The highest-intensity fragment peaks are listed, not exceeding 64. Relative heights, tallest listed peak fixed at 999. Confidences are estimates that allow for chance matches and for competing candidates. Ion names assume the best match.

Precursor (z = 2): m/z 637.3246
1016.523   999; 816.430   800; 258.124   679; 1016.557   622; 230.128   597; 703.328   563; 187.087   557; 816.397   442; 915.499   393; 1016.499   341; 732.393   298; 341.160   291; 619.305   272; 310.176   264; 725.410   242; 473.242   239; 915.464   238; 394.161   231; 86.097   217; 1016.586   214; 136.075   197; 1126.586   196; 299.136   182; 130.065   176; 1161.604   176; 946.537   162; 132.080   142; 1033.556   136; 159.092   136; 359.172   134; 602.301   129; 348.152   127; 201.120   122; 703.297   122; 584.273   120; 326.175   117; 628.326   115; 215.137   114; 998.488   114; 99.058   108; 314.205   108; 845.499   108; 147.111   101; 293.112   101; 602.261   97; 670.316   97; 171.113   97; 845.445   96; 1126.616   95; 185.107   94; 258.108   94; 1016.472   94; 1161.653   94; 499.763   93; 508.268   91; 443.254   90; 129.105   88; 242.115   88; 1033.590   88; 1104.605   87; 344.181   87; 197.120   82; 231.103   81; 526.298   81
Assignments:
y1: 147.111
y2: 310.176
y3: 473.242
y5: 703.328
y6: 816.430
y7: 915.499
y8: 1016.523
b2: 258.124
b3: 359.172
y4-H2O: 584.273
y8-H2O++: 499.763
b3-H2O: 341.160
a2: 230.128
precursor-H2O++: 628.326
int LT: 215.137
int EY: 293.112
int TVL: 314.205
int LTE: 344.181
int TEY: 394.161
L/I immonium: 86.097
Y immonium: 136.075
W immonium: 159.092
Proposed sequence: AWTVLTEYYK (prob. 0.99)
Mods: none
Molecular formula: C62H88N12O17
Theoretical neutral mass: 1272.6390 Da
Precursor mass error: -3.4 ppm
Explained intensity: 49%
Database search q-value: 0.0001
Species: Homo sapiens
Neutral mass: 1272.635 Da
Residues whose order the peaks leave open: A1-W2, T6-E7

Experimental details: Sample: Homo sapiens. Experimental condition: material: induced pluripotent stem cells; strain: 32R1-P32. Digestion of the proteins employed trypsin. Which instrument? TripleTOF 5600.